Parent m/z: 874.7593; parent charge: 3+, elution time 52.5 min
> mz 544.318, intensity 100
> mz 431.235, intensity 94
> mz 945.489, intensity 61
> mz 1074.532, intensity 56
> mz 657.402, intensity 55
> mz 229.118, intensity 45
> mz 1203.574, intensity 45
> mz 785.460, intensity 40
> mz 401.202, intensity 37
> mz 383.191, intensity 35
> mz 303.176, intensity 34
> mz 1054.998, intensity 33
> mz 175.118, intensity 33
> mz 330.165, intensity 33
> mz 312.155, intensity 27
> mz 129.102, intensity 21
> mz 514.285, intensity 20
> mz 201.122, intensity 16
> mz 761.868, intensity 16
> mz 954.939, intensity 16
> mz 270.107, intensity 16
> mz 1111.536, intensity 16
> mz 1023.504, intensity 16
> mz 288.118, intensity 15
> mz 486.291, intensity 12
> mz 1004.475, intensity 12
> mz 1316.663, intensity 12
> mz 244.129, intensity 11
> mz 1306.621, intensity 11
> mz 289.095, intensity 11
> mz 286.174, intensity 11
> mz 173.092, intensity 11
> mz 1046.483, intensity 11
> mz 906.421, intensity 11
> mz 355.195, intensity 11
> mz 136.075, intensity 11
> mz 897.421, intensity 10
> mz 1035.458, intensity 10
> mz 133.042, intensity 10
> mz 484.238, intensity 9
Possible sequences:
1. LDTALTVDKSM(+15.99)DLEEC(+57.02)QIIQQR | 0.99
Modifications: oxidation on M11 and carbamidomethylation on C16
Chemical formula: C108H184N30O41S2
Calculated monoisotopic mass: 2621.2677 Da
Bonds covered: 17 of 21
Protein: Spectrin beta chain (LOC116290061, A0A6P8HCV3)
Position in protein: 910-931
Precursor neutral mass: 2621.256 Da
Residues whose order the peaks leave open: L1-D2, K9-D12
Annotated peaks: 133.042 = immonium C(cam), 173.092 = internal TA, 175.118 = y1, 201.122 = a2, 229.118 = b2, 244.129 = internal DK, 270.107 = internal DTA-H2O, 286.174 = internal TAL, 288.118 = internal DTA, 289.095 = internal C(+57.02)Q, 303.176 = y2, 312.155 = b3-H2O, 330.165 = b3, 383.191 = b4-H2O, 401.202 = b4, 431.235 = y3, 486.291 = a5, 514.285 = b5, 544.318 = y4, 657.402 = y5, 785.460 = y6, 897.421 = y14 2+, 945.489 = y7, 954.939 = y15 2+, 1004.475 = y16 2+, 1046.483 = y17-NH3 2+, 1054.998 = y17 2+, 1074.532 = y8, 1111.536 = y18 2+, 1203.574 = y9, 1306.621 = b12, 1316.663 = y10

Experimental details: Material from Actinia fragacea was analysed. Recorded for this sample: material: nematocysts; extract: SDT buffer protein extract, trypsin digest. Protein cleavage by trypsin. Spectra from Q Exactive HF.